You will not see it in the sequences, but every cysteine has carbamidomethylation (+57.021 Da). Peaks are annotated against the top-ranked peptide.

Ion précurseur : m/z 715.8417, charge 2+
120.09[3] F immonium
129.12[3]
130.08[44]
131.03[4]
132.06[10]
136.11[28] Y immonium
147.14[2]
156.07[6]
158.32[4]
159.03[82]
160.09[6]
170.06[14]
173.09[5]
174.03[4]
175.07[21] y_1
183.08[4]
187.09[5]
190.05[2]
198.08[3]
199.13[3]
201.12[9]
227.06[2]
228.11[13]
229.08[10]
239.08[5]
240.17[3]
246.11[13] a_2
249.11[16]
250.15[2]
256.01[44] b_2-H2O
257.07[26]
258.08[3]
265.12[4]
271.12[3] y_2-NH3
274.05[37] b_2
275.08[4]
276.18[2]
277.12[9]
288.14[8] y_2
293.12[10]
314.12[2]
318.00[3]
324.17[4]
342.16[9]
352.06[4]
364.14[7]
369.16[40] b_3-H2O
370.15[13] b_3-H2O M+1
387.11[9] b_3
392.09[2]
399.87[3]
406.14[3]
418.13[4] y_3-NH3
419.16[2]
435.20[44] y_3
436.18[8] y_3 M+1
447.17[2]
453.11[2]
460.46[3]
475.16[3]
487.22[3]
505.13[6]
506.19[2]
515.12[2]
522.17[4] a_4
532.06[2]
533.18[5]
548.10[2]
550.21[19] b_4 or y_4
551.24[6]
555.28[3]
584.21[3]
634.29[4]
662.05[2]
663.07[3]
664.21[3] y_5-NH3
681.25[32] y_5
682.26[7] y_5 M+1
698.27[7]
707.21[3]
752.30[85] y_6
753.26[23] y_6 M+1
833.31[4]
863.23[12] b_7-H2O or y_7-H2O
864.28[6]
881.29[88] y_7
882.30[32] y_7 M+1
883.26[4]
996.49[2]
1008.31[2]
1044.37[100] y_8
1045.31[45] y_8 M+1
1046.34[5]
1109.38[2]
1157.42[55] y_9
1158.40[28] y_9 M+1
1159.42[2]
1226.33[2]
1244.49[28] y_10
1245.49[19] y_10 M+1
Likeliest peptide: WSLYEAMDFLR - secure, 99%
Formula: C67H95N15O18S
Calculated monoisotopic mass: 1429.6700 Da
Mass error: -0.8 ppm
Bond coverage: 9 of 10
Protein: Mesoderm-expressed 2, isoform B (Mes2, Q9VNP3)
Position in protein: 135-145
Species: Drosophila melanogaster
Observed mass: 1429.669 Da
Residues whose order the peaks leave open: M7-D8

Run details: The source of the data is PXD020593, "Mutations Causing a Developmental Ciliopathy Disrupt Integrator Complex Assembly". The study's record names Drosophila melanogaster and Homo sapiens. Conditions of this sample: strain: S2. The proteins underwent trypsin digestion. MS used: Orbitrap Fusion. Low-resolution MS/MS; allow 0.5 m/z on fragment masses.